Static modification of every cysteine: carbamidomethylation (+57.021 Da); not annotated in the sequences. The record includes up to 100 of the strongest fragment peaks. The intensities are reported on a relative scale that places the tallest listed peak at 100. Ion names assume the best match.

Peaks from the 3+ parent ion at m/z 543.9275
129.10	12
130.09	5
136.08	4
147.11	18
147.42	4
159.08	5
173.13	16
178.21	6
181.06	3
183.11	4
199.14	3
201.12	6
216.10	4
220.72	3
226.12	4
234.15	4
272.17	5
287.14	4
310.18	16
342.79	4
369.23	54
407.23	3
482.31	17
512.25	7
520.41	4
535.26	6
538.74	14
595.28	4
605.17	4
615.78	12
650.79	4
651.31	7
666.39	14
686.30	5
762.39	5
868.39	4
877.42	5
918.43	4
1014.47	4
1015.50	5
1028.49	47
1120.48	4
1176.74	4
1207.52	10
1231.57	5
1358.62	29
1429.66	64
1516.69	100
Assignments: {"147.11": "y1 +K", "310.18": "y2 +Y", "512.25": "y4 +AM", "762.39": "y6 +LH", "877.42": "y7 +D", "1014.47": "y8 +H", "615.78": "y10 2+ +SE", "651.31": "y11 2+ +A", "1358.62": "y12 +G", "1429.66": "y13 +A", "1516.69": "y14 +S", "201.12": "b2 +IS", "868.39": "b9", "595.28": "b12 2+ +LHA", "129.10": "y1-H2O", "130.09": "y1-NH3", "183.11": "b2-H2O", "173.13": "a2", "159.08": "int(SA)", "216.10": "int(SAG)", "287.14": "int(SAGA)", "136.08": "imm Y"}
ID: ISAGASEHDLHAMYK
Match confidence: secure, 99%
Could also be: n/a
Modified residues: none
Molecular formula: C70H108N20O23S
Calculated mass: 1628.7617 Da
Precursor mass error: -0.6 ppm
Intensity explained: 58%
Protein: Zinc finger protein 420-like isoform X1 (LOC113491860, A0A7E5V999)
Taxon: Trichoplusia ni

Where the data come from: The study's record names Spodoptera frugiperda and Trichoplusia ni. Proteins were cut into peptides with trypsin. Where isotope peaks gave a fragment's charge, it was converted to its singly charged m/z.